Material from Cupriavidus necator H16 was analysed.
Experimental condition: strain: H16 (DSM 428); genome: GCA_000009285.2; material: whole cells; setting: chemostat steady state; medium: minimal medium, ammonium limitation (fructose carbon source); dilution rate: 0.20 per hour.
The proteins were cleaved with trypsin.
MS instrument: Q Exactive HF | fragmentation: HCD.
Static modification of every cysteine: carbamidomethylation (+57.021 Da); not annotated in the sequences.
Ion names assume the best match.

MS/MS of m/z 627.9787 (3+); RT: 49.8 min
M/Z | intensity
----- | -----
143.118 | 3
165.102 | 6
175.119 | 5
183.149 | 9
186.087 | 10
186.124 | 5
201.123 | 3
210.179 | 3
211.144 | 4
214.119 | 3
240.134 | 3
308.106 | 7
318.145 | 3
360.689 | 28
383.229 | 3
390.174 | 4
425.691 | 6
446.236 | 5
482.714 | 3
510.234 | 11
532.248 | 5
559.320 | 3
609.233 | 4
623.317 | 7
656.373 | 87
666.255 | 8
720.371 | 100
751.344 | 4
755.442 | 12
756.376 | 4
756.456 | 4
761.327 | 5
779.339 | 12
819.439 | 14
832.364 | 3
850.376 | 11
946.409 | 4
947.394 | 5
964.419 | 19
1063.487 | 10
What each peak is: 175.119: y_1, 510.234: y_4, 623.317: y_5, 720.371: y_6, 360.689: y_6(2+), 819.439: y_7, 308.106: b_2, 609.233: b_5, 666.255: b_6, 779.339: b_7, 850.376: b_8, 964.419: b_9, 1063.487: b_10, 446.236: y_4-64, 559.320: y_5-64, 656.373: y_6-64, 755.442: y_7-64, 761.327: b_7-18, 832.364: b_8-18, 946.409: b_9-18, 947.394: b_9-17, 751.344: a_7, 183.149: internal-PL-28, 186.087: internal-AN, 186.124: internal-NV-28, 201.123: internal-LS, 211.144: internal-PL, 214.119: internal-NV
Leading candidate: FCTAEGLANVVPLSTM(ox)R
How sure: 0.99
Modifications: oxidation on M16; Precursor mass error: +1.0 ppm; Explained intensity: 90%; From protein: Thiol peroxidase (tpx, Q0K6X1); Taxon: Cupriavidus necator; Observed mass: 1880.914 Da; Residues the ladder does not order: F1-C2, T3-E5, S14-M16